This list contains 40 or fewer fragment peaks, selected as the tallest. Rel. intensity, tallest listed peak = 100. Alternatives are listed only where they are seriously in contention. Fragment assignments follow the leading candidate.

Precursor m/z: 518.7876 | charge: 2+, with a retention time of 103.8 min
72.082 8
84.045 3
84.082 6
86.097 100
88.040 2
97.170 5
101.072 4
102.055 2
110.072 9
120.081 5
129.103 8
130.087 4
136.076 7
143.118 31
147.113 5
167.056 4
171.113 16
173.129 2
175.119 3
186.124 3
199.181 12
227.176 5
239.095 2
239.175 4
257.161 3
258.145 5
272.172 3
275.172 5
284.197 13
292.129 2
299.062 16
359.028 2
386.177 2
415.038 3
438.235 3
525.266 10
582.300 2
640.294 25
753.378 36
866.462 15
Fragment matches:
147.11  y1 +K
275.17  y2 +Q
438.24  y3 +Y
525.27  y4 +S
640.29  y5 +D
753.38  y6 +L
866.46  y7 +I
171.11  b2 +GL
284.20  b3 +I
129.10  y1-H2O
130.09  y1-NH3
257.16  y2-H2O
258.15  y2-NH3
143.12  a2
199.18  internal LI-CO
227.18  internal LI
292.13  internal YQ
84.05  imm. Q-NH3
84.08  imm. K-NH3
86.10  imm. L/I
88.04  imm. D
101.07  imm. Q
136.08  imm. Y
Proposed sequence: GLILDSYQK
Estimated probability: 99%
Mods: none | Theoretical neutral mass: 1035.5601 Da | Mass error: +0.6 ppm | Intensity explained: 81% | Source protein: Presequence protease, mitochondrial (CG3107, Q9V9E3) | Species: Drosophila melanogaster | Precursor neutral mass: 1035.561 Da

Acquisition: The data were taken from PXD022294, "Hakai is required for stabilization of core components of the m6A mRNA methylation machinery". Sample species: Drosophila melanogaster. Conditions of this sample: strain: S2R+; material: cells; genotype: control knockdown (lacZ dsRNA). Proteolytic enzyme: trypsin. The peptide ions were fragmented by HCD; the mass spectrometer was Q Exactive Plus.